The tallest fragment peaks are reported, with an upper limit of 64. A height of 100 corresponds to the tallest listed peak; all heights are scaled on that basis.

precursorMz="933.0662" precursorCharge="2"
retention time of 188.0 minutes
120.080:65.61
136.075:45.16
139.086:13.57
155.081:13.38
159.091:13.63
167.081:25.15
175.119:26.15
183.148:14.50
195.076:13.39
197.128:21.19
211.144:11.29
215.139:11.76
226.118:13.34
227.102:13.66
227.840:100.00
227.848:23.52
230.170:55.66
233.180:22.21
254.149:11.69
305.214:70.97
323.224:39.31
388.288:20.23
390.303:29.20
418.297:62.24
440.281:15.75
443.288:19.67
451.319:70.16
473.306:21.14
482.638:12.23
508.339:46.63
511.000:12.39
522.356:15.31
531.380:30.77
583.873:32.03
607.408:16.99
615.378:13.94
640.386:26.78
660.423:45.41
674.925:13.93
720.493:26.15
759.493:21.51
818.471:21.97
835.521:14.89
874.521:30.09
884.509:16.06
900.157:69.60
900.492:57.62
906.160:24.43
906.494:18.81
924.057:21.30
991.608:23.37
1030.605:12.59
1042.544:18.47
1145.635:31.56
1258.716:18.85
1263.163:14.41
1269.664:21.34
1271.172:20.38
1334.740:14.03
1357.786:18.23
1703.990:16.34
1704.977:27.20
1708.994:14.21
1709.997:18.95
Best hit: [TMTpro]-LIEVN[Deamidated]GVDLVGK[TMTpro]
Confidence: secure, 99%
Not ruled out: none in contention
Chemical formula: C72[13C]14H147N15[15N]4O25
Monoisotopic mass: 1864.1167 Da
Precursor mass error: +0.6 ppm
Intensity explained: 35%
From protein: Partitioning defective 3 homolog (PARD3, Q8TEW0)
Species: Homo sapiens
Residues whose order the peaks leave open: G6-V7
Ion assignments:
- 451.32: y1
- 508.34: y2
- 607.41: y3
- 720.49: y4
- 835.52: y5
- 991.61: y7
- 1334.74: y10
- 418.30: b1
- 531.38: b2
- 660.42: b3
- 759.49: b4
- 874.52: b5
- 1030.61: b7
- 1145.64: b8
- 1258.72: b9
- 1357.79: b10
- 390.30: a1
- 924.06: prec-H2O^2
- 305.21: cleaved tag

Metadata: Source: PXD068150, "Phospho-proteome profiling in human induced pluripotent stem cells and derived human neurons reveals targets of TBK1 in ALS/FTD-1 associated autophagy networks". The origin of the sample is Homo sapiens. The sample: method: TMTpro 18-plex, Orbitrap HCD MS2. The proteins were cleaved with trypsin. Fragmentation method: HCD.